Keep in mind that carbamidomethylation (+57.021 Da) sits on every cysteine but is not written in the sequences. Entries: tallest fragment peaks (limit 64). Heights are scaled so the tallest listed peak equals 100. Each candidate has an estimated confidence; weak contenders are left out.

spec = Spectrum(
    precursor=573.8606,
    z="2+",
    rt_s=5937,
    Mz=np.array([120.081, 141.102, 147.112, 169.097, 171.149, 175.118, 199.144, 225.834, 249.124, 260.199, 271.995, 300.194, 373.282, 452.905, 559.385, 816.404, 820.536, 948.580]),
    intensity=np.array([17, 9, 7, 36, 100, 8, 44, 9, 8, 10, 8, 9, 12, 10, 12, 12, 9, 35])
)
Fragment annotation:
| m/z | ion |
|---|---|
| 147.112 | y1 +K |
| 260.199 | y2 +L |
| 373.282 | y3 +L |
| 559.385 | y5 +SV |
| 948.580 | y8 +EFI |
| 199.144 | b2 +VV |
| 171.149 | a2 |
| 300.194 | a3 |
| 120.081 | imm. F |
Candidate: VVEFISVLLK, firm, 99%
Mods: none
Chemical formula: C56H95N11O14
Precursor error: +0.6 ppm
Explained intensity: 70%
Backbone bonds with an ion: 5 of 9
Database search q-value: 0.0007
Source protein: Serine/threonine-protein phosphatase 6 regulatory subunit 3-like (LOC101260507, A0A3Q7J035)
Protein positions: 338-347
Species: Solanum lycopersicum
Order taken from the database: E3-I5, S6-V7

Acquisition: Sample organism: Solanum lycopersicum. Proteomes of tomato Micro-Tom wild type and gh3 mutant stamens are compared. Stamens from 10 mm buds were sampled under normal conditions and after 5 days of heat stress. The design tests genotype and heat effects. Sample details: strain: Micro-Tom; material: stamens from 10 mm floral buds. Proteolysis: trypsin. Instrument used: Q Exactive.